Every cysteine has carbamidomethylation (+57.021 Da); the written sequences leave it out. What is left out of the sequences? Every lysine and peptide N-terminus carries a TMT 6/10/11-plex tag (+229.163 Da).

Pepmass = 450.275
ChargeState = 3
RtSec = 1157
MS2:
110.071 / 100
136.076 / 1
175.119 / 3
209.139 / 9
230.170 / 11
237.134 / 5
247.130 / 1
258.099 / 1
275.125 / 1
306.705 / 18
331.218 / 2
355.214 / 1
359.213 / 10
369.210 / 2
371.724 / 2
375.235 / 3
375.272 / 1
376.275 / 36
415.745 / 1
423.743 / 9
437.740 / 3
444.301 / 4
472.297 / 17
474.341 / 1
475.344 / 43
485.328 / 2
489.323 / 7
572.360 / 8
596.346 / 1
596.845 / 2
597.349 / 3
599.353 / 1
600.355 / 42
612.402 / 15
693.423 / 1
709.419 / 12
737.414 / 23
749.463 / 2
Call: ELQHHVK (very strong, 99%)
Molecular formula: C55[13C]8H103N15[15N]2O15
Intensity explained: 91%
Protein: Acyl-coenzyme A synthetase ACSM1, mitochondrial (Acsm1, Q91VA0)
Taxon: Mus musculus
Precursor neutral mass: 1347.803 Da
Assignments: 376.275 y1; 475.344 y2; 612.402 y3; 306.705 y3 2+; 749.463 y4; 375.235 y4 2+; 359.213 b1; 472.297 b2; 600.355 b3; 737.414 b4; 369.210 b4 2+; 437.740 b5 2+; 331.218 a1; 444.301 a2; 572.360 a3; 709.419 a4; 209.139 internal HV-CO; 237.134 internal HV; 247.130 internal HH-CO; 275.125 internal HH; 110.071 imm. H; 230.170 cleaved tag

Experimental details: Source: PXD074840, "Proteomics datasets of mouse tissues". Sample species: Mus musculus. Experimental condition: strain: C57BL/6N; sex: male and female mixed in TMT set. Proteolysis: trypsin. Run on Orbitrap Exploris 240, fragmented with HCD.